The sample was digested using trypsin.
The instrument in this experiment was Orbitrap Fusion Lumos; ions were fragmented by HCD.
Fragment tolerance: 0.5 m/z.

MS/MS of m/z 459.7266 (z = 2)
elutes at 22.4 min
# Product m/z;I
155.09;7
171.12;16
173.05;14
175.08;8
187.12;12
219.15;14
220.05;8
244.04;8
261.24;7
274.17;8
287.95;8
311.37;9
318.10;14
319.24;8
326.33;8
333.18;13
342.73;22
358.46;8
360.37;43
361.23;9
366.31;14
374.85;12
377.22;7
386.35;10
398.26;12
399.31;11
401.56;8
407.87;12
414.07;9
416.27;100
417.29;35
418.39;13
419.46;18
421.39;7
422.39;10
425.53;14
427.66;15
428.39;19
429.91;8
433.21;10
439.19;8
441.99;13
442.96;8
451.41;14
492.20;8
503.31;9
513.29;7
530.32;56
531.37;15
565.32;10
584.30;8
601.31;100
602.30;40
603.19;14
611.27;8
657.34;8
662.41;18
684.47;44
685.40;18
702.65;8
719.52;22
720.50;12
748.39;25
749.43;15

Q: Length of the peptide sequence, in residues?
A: It contains 9 residues.

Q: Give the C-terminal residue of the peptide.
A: Arginine, written R.

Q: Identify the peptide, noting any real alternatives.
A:
* GLM[Oxidation]ANPSGR (firm)

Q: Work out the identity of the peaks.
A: 175.08 y1 | 319.24 y3 | 416.27 y4 | 530.32 y5 | 601.31 y6 | 748.39 y7 | 374.85 y7++ | 171.12 b2 | 318.10 b3 | 503.31 b5 | 398.26 y4-H2O | 513.29 y5-NH3 | 584.30 y6-NH3 | 417.29 y4 iso1 | 531.37 y5 iso1 | 602.30 y6 iso1 | 749.43 y7 iso1

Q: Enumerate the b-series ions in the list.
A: b2, b3 and b5.

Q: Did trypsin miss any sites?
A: It has none.